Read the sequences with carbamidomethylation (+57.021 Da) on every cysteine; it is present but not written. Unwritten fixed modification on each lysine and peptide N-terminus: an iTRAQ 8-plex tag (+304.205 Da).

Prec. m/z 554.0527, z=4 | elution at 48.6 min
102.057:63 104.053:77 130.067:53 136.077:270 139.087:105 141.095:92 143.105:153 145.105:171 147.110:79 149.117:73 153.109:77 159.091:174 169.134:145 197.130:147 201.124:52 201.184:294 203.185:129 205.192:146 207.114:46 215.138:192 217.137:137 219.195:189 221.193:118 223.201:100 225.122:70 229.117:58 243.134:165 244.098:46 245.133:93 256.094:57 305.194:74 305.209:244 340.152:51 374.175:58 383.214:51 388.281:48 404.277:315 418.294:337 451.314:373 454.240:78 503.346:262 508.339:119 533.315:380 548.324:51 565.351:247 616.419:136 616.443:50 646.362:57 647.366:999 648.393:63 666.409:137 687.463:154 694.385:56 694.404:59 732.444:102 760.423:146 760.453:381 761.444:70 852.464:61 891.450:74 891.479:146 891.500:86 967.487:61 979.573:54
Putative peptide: LDNLMLELDGTENK
Conf.: very strong
PTMs: only the fixed ones
Formula: C81[13C]14H161N23[15N]2O32S
Theoretical neutral mass: 2212.1871 Da
Error: -2.4 ppm
Protein: phosphopyruvate hydratase (ENO2, A0ABI7YLD6)
Residues: 123-136
Measured neutral mass: 2212.182 Da
Residues the ladder does not order: L6-L8, G10-T11
Peak identities: 647.37 -> b3, 760.45 -> b4, 533.32 -> b2, 451.31 -> y1, 418.29 -> b1, 565.35 -> y2, 305.21 -> whole tag, 891.50 -> b5, 104.05 -> M immonium, 967.49 -> y6, 852.46 -> y5, 694.40 -> y3, 548.32 -> y2-17

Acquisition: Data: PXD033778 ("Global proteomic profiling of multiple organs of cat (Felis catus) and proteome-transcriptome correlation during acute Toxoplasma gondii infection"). Sample source (organism): Felis catus. Tissue lysed in urea/thiourea, trypsin digestion, 8-plex iTRAQ labelling, SCX into 20 fractions, nanoLC on C18, TripleTOF 5600 data-dependent acquisition. Sample conditions: time: 7 days post-infection. Protein digestion was performed with trypsin. Acquisition instrument: TripleTOF 5600.